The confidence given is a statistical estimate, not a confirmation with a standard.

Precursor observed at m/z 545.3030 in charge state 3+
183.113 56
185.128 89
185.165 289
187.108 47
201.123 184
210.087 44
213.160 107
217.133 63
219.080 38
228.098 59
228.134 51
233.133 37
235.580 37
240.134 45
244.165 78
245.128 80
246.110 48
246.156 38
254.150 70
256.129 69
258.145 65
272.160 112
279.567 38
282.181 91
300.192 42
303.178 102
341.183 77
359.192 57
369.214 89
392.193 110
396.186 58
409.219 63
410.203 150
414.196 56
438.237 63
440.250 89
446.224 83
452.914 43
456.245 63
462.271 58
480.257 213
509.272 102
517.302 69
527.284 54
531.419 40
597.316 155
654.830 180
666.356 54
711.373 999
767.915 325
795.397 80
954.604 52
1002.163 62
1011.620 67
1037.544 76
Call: VLIDRIEESVAYAR
ID confidence: 99%
Alternative assignments: n/a
Chemical formula: C72H120N20O23
Calculated monoisotopic mass: 1632.8835 Da
Mass error: +2.2 ppm
Explained intensity: 50%
Backbone bonds with an ion: 9 of 13
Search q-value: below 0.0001
From protein: Ribosomal protein uS12 methylthiotransferase RimO (rimO, Q8KCL7)
Location: 376-389
Residues whose order the peaks leave open: R5-E7, S9-V10, A13-R14
Interpreted peaks: 711.373 = y12++, 767.915 = y13++, 185.165 = a2, 480.257 = y4, 654.830 = y11++, 597.316 = y10++, 392.193 = y3-NH3, 213.160 = b2, 795.397 = y7, 258.145 = int. SVA, 409.219 = y3, 666.356 = y6, 187.108 = int. SV, 240.134 = int. SVA-H2O, 246.156 = y2

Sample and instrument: The sample originates from Chlorobaculum tepidum TLS. Sample details: material: whole cell lysate; time: 40 hours post incubation. Enzymatic digestion was performed using trypsin. The method of fragmentation was HCD.